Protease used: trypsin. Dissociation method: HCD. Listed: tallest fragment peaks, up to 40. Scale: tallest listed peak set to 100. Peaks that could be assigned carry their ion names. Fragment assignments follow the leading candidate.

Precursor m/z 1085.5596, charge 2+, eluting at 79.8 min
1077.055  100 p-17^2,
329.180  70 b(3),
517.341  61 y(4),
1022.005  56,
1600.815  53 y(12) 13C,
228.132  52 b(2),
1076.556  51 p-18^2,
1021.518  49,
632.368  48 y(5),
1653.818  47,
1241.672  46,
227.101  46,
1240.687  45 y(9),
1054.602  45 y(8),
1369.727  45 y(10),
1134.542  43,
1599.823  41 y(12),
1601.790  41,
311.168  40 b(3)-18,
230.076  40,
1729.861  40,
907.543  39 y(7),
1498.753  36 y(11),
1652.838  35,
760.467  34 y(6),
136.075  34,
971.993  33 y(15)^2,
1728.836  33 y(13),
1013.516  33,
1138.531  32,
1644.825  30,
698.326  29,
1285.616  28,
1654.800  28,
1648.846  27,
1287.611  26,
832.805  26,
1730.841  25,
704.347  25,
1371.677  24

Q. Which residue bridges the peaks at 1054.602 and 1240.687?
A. The peaks are 186.085 apart, matching tryptophan (W) with residue mass 186.079.

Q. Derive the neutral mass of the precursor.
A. A neutral mass of 2169.105 Da follows from (m/z − 1.00728) × 2.

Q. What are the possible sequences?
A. LNTLETEEWFFKDITRK
Probability correct: 0.99

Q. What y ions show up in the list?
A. y4, y5, y6, y7, y8, y9, y10, y11, y12, y13 and y15.

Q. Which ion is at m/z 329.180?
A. Identity of m/z 329.180: b(3) - the first 3 residues (LNT), charge 1+.